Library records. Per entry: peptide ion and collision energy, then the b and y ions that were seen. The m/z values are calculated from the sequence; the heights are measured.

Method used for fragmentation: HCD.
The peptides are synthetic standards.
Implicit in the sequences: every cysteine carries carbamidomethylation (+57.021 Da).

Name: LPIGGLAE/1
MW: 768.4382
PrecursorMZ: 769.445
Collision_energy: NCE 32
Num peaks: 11
148.060 4 y1+
211.144 96 b2+
219.098 27 y2+
324.228 15 b3+
381.250 29 b4+
438.271 100 b5+
446.225 10 y5+
551.355 63 b6+
559.309 7 y6+
622.392 31 b7+
656.361 74 y7+

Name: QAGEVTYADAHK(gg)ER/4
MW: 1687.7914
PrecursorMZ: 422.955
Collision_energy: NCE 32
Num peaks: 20
175.119 19 y1+
200.103 11 b2+
257.124 5 b3+
304.162 18 y2+
342.183 48 y4++
368.512 1 y8+++
377.701 48 y5++
386.167 35 b4+
435.215 41 y6++
470.733 100 y7++
485.235 18 b5+
546.299 56 y3+
552.265 66 y8++
586.283 3 b6+
602.789 13 y9++
683.358 36 y4+
754.395 26 y5+
869.422 30 y6+
940.460 21 y7+
1103.523 1 y8+

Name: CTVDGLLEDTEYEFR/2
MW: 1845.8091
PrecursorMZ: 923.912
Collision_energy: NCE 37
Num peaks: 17
175.119 46 y1+
262.086 53 b2+
322.187 71 y2+
361.154 4 b3+
451.230 15 y3+
476.181 4 b4+
533.202 4 b5+
614.293 42 y4+
743.336 12 y5+
844.384 100 y6+
959.411 54 y7+
1088.453 76 y8+
1201.537 91 y9+
1314.621 12 y10+
1371.643 73 y11+
1486.670 47 y12+
1585.738 15 y13+

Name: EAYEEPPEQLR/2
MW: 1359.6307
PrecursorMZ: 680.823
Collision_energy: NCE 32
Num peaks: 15
175.119 3 y1+
201.087 12 b2+
288.203 2 y2+
321.682 3 y5++
364.150 6 b3+
370.208 24 y6++
416.262 4 y3+
493.193 4 b4+
545.304 2 y4+
622.235 1 b5+
642.357 13 y5+
739.410 100 y6+
868.452 16 y7+
997.495 12 y8+
1160.558 4 y9+

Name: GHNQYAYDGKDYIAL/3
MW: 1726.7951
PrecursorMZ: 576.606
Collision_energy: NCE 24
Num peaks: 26
132.102 100 y1+
195.088 13 b2+
203.139 79 y2+
300.630 3 b5++
309.131 5 b3+
316.223 1 y3+
336.148 7 b6++
417.680 3 b7++
437.189 15 b4+
529.264 3 y9++
600.253 25 b5+
625.265 21 b11++
671.290 48 b6+
706.797 73 b12++
722.408 5 y6+
763.339 77 b13++
779.430 12 y7+
798.857 49 b14++
834.353 21 b7+
894.457 14 y8+
949.380 13 b8+
1006.401 4 b9+
1057.520 10 y9+
1134.496 3 b10+
1249.523 2 b11+
1412.587 1 b12+

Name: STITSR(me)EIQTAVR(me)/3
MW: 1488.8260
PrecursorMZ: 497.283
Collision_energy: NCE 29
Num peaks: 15
189.087 12 b2+
189.135 8 y1+
288.203 4 y2+
359.240 4 y3+
460.288 11 y4+
500.799 1 y8++
544.315 18 y9++
588.346 10 y5+
594.838 100 y10++
651.380 89 y11++
701.430 2 y6+
701.904 4 y12++
789.410 4 b7+
830.473 2 y7+
902.494 2 b8+

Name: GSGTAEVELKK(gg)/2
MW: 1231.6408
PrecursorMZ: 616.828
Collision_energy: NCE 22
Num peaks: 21
145.061 3 b2+
261.156 37 y1+
303.130 29 b4+
374.167 27 b5+
389.251 36 y2+
465.766 5 y7++
502.335 38 y3+
503.210 27 b6+
516.290 18 y8++
544.801 43 y9++
588.317 33 y10++
602.278 33 b7+
631.377 95 y4+
730.446 96 y5+
731.321 17 b8+
844.405 20 b9+
859.488 100 y6+
930.525 76 y7+
972.500 18 b10+
1031.573 5 y8+
1088.595 5 y9+

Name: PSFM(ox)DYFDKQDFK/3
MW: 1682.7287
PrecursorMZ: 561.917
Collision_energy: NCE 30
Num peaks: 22
147.113 36 y1+
185.092 20 b2+
294.181 100 y2+
333.184 6 y5++
390.698 7 y6++
409.208 9 y3+
464.232 7 y7++
479.196 7 b4+
537.267 12 y4+
545.764 14 y8++
594.223 32 b5+
603.277 5 y9++
665.362 14 y5+
676.795 14 y10++
695.785 53 b11++
750.329 22 y11++
757.286 10 b6+
780.389 35 y6+
793.845 42 y12++
927.457 24 y7+
1019.382 6 b8+
1205.547 10 y9+

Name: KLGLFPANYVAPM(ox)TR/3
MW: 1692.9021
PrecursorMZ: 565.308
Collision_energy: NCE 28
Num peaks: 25
175.119 1 y1+
260.631 23 y4++
296.150 14 y5++
328.710 4 b6++
345.684 2 y6++
364.229 1 b7++
412.292 9 b4+
421.250 7 b8++
423.202 2 y3+
427.215 2 y7++
502.782 24 b9++
520.255 69 y4+
552.316 4 b10++
559.360 20 b5+
568.282 2 y10++
591.292 100 y5+
641.816 1 y11++
690.360 38 y6+
727.450 12 b7+
841.493 35 b8+
853.424 7 y7+
967.467 3 y8+
1004.556 28 b9+
1103.625 4 b10+
1174.662 1 b11+

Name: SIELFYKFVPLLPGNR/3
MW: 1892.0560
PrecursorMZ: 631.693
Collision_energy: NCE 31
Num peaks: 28
175.119 2 y1+
201.123 13 b2+
222.122 18 y4++
278.664 2 y5++
330.166 11 b3+
346.183 4 y3+
383.732 24 y7++
441.242 2 b7++
443.236 100 y4+
514.776 1 b8++
556.320 25 y5+
570.848 3 y10++
590.318 5 b5+
612.837 2 b10++
652.380 2 y11++
669.404 10 y6+
725.921 4 b12++
753.382 5 b6+
766.457 82 y7+
782.456 5 y13++
846.977 15 y14++
865.525 5 y8+
881.477 4 b7+
1012.594 7 y9+
1028.545 22 b8+
1127.614 16 b9+
1140.689 1 y10+
1337.750 5 b11+

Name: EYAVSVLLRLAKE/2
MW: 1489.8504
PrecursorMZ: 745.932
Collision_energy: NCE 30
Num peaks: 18
148.060 16 y1+
276.155 26 y2+
293.113 38 b2+
364.150 68 b3+
463.219 11 b4+
550.251 6 b5+
564.361 10 y10++
599.880 20 y11++
616.378 14 y5+
681.411 15 y12++
729.462 23 y6+
842.546 44 y7+
941.614 32 y8+
1028.646 100 y9+
1031.588 6 b9+
1127.715 30 y10+
1198.752 24 y11+
1215.710 16 b11+

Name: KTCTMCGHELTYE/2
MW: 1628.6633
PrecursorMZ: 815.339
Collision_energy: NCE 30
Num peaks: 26
148.060 6 y1+
230.150 7 b2+
311.124 33 y2+
390.181 3 b3+
412.171 7 y3+
488.694 36 b8++
491.228 2 b4+
525.255 2 y4+
553.215 100 b9++
609.757 50 b10++
622.269 5 b5+
654.298 2 y5+
660.281 39 b11++
741.812 16 b12++
782.299 4 b6+
791.357 3 y6+
839.321 5 b7+
848.378 2 y7+
976.380 11 b8+
1008.409 4 y8+
1105.422 11 b9+
1139.450 2 y9+
1218.506 9 b10+
1240.497 2 y10+
1319.554 3 b11+
1400.528 2 y11+

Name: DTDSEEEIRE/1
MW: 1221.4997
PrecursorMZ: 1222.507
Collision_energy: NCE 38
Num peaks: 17
148.060 3 y1+
217.082 68 b2+
304.162 25 y2+
332.109 42 b3+
417.246 100 y3+
419.141 28 b4+
546.288 42 y4+
548.183 18 b5+
675.331 30 y5+
677.226 17 b6+
804.373 5 y6+
806.269 9 b7+
891.405 76 y7+
919.353 1 b8+
1006.432 4 y8+
1075.454 8 b9+
1107.480 25 y9+

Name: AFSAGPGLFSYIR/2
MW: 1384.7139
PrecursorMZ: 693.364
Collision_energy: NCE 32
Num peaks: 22
175.119 17 y1+
219.113 44 b2+
288.203 6 y2+
306.145 31 b3+
377.182 2 b4+
434.203 6 b5+
451.266 7 y3+
476.766 60 y8++
505.277 26 y9++
538.298 22 y4+
540.795 4 y10++
584.311 4 y11++
588.278 1 b7+
657.846 2 y12++
685.367 57 y5+
701.362 3 b8+
798.451 13 y6+
855.472 20 y7+
952.525 100 y8+
1009.547 91 y9+
1080.584 30 y10+
1167.616 44 y11+